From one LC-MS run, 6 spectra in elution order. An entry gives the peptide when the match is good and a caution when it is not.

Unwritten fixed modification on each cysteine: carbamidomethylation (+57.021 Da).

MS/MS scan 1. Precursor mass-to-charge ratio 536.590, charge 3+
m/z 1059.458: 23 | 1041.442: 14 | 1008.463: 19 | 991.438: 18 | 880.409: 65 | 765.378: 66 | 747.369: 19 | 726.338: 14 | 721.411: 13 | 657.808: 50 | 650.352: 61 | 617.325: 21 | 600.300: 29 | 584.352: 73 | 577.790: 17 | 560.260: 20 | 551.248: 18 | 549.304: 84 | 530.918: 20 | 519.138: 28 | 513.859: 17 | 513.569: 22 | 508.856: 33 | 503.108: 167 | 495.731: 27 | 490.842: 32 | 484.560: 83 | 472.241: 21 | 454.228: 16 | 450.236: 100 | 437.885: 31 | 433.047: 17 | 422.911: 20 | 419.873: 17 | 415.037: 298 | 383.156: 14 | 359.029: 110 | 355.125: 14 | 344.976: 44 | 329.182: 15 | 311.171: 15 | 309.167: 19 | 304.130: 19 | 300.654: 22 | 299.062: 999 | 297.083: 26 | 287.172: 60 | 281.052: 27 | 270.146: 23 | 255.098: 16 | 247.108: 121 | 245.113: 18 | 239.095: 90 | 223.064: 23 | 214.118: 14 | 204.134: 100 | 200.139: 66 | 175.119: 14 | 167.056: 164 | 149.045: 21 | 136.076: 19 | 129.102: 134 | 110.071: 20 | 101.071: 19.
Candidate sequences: unassigned
Observed mass: 1606.748 Da

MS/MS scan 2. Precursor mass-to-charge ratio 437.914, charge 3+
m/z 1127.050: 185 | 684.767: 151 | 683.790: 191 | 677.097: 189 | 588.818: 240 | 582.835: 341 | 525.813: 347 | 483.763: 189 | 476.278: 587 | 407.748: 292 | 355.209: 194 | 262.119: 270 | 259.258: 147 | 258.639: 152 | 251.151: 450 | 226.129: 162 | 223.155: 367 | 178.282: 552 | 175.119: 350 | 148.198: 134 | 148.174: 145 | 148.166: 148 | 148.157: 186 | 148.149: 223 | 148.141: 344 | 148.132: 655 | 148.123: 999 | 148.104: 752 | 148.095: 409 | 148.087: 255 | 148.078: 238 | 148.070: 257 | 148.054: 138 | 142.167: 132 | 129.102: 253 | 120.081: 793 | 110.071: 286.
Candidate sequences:
- FNVHLQLERR (95%)
Source protein: Intermembrane lipid transfer protein VPS13D (VPS13D, Q5THJ4)
Position in protein: 852-861
Observed mass: 1310.720 Da
Matched peaks: imm. H at 110.071, imm. F at 120.081, y1+ at 175.119, b2+ at 262.119, y6++ at 407.748, y7++ at 476.278, y8++ at 525.813, y9++ at 582.835

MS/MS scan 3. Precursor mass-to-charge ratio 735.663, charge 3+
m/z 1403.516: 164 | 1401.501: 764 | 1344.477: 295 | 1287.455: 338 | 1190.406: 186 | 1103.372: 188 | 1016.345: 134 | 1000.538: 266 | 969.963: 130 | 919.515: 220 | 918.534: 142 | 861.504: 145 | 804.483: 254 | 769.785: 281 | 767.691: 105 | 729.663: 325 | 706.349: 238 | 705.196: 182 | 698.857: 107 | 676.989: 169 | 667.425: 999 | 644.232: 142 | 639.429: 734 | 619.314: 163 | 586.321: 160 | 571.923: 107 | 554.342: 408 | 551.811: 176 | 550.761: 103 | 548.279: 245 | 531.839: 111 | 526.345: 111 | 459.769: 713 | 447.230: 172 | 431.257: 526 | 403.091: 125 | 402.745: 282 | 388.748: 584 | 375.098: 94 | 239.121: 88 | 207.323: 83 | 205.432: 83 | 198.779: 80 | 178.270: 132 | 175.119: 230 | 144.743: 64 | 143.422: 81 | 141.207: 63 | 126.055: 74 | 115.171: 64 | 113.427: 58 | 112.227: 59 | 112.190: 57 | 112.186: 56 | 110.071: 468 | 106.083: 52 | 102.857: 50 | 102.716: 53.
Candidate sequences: no peptide assigned
Observed mass: 2203.967 Da

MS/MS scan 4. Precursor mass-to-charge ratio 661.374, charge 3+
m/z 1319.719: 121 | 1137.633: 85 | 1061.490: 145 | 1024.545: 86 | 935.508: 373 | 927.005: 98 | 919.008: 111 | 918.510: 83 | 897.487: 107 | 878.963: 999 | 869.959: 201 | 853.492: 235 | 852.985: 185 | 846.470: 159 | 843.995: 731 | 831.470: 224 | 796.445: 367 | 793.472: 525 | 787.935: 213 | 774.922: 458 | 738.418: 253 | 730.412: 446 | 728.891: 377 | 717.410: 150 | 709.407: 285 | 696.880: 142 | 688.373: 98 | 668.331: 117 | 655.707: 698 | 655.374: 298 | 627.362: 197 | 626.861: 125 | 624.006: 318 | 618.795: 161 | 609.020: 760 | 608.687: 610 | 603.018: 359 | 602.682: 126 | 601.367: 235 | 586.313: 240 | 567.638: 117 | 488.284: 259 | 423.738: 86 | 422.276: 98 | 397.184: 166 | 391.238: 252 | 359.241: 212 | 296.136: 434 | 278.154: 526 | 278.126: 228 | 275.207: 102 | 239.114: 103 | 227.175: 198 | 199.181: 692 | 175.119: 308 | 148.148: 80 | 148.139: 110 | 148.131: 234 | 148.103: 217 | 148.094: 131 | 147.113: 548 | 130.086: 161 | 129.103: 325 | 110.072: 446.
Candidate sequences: no reliable match
Observed mass: 1981.100 Da

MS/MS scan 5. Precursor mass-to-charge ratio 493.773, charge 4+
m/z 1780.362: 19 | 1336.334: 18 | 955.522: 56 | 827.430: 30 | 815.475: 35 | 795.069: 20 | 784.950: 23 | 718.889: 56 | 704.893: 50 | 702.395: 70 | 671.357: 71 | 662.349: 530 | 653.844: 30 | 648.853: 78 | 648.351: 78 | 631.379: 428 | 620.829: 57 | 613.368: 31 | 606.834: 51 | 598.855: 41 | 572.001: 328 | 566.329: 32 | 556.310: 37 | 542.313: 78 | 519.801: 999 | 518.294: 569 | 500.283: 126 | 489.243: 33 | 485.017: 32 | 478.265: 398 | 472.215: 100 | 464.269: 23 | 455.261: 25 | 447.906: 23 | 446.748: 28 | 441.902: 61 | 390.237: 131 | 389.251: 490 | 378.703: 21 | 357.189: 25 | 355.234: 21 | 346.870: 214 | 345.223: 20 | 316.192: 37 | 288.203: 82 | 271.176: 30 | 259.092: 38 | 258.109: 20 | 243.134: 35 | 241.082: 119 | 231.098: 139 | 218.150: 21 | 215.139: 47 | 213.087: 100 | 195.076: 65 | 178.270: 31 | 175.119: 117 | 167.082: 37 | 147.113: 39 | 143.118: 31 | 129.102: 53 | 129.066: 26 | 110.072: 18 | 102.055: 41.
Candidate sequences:
- LEDDLQIKEKELTELR (70%)
Observed mass: 1971.063 Da
Matched peaks: imm. E at 102.055, y1+ at 175.119, internal TE-H2O at 213.087, a2+ at 215.139, internal TE at 231.098, b2+ at 243.134, y2-NH3+ at 271.176, y2+ at 288.203, y5++ at 316.192, internal LQI at 355.234, b11+++ at 447.906, b8++ at 478.265, y4-H2O+ at 500.283, y4+ at 518.294, b10++ at 606.834, y5-H2O+ at 613.368, y5+ at 631.379, b11-H2O++ at 662.349, b11++ at 671.357, b12-H2O++ at 718.889, b7+ at 827.430, b8+ at 955.522

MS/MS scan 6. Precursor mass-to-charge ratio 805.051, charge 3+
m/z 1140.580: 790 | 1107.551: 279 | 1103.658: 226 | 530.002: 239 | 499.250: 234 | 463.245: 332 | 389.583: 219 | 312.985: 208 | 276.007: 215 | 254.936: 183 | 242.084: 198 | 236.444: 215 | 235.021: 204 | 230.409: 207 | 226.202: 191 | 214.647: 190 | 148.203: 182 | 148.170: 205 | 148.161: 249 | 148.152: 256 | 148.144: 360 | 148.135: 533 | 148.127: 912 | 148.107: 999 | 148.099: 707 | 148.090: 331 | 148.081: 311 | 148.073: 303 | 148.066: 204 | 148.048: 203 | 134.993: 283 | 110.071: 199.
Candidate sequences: no confident match
Observed mass: 2412.131 Da

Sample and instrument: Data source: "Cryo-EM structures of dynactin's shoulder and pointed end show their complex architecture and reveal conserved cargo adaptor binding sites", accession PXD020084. Species: Homo sapiens. Purified dynactin crosslinked with BS3, acetone precipitated, reduced, alkylated, Lys-C/trypsin digested; crosslinks enriched by SCX or peptide SEC fractionation; nanoLC on 50 cm EASY-Spray column, Orbitrap Fusion Lumos data-dependent acquisition. Sample conditions: run type: fraction series; material: purified dynactin complex from brain; treatment: BS3 crosslinking; dose: 1.5 mM BS3; time: 2 hours crosslinking at 4 °C; extract: strong cation exchange crosslink enrichment; fraction: SCX fractions 22-23. The proteins were cleaved with trypsin. The data come from Orbitrap Fusion Lumos.